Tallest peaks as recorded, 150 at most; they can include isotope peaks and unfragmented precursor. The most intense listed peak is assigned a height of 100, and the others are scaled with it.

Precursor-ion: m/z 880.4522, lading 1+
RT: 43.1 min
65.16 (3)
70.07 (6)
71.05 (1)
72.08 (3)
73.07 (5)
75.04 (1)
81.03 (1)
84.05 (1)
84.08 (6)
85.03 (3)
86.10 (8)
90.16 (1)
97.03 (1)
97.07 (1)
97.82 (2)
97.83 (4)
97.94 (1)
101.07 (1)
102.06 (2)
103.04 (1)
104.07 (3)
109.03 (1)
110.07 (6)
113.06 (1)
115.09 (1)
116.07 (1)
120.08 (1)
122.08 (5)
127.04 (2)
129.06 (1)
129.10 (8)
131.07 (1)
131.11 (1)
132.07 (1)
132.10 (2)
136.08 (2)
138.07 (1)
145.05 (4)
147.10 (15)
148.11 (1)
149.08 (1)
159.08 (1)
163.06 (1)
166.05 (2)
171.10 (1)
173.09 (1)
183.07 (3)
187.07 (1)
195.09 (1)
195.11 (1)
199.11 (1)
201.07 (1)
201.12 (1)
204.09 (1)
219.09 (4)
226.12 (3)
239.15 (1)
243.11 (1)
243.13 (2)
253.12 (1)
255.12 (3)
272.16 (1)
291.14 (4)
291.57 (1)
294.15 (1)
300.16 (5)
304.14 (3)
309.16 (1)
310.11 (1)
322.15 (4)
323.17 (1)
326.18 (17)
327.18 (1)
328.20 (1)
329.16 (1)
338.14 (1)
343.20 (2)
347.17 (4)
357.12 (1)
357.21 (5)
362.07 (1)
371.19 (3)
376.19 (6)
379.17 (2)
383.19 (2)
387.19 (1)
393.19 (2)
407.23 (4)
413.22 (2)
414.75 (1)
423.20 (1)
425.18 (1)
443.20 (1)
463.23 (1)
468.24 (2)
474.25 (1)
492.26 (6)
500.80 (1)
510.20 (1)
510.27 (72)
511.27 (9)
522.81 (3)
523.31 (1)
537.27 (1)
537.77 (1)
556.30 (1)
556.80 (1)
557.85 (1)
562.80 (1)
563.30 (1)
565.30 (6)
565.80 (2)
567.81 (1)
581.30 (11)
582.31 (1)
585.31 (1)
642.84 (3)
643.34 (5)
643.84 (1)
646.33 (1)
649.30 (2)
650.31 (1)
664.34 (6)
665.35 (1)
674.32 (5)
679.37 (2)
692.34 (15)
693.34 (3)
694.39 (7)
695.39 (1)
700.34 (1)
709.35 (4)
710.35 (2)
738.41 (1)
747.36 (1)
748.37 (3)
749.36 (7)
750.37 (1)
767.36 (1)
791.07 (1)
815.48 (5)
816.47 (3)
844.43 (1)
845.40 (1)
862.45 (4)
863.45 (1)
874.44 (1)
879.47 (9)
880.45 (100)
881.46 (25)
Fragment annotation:
y1 132.10
y3 326.18
y4 413.22
y5 510.27
y6 581.30
y7 694.39
b2 187.07
b3 300.16
b4 371.19
b7 692.34
b8 749.36
y5-H2O 492.26
b6-H2O 537.27
b7-H2O 674.32
a2 159.08
a3 272.16
a4 343.20
a7 664.34
parent-H2O 862.45
parent 880.45
int. HG 195.09
int. EL 243.13
int. PSH-H2O 304.14
int. PSH 322.15
int. PSHG 379.17
int. APSH 393.19
Imm-P 70.07
Imm-E-H2O 84.05
Imm-L/I 86.10
Imm-E 102.06
Imm-H 110.07
y3 iso1 327.18
y5 iso1 511.27
y6 iso1 582.31
a7 iso1 665.35
b7 iso1 693.34
y7 iso1 695.39
b8 iso1 750.37
parent-H2O iso1 863.45
parent iso1 881.46
Ranked matches:
1. GELAPSHGL | very high
Modifications: none
Precursor mass error: -0.1 ppm
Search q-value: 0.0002
From protein: ATP-binding cassette sub-family C member 4 (ABCC4, O15439)
Location: 460-468
Organism: Homo sapiens
Residues whose order the peaks leave open: G1-E2

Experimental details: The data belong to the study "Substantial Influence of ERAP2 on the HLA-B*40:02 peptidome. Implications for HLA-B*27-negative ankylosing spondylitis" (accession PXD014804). Species: Homo sapiens. The sample: strain: HMy2.C1R transfected with HLA-B*40:02; material: B lymphoblastoid cells; extract: HLA class I-bound peptides (W6/32 immunoaffinity, acid elution). The experiment did not involve protease digestion of the sample. Spectra were acquired by HCD fragmentation; the instrument was Q Exactive.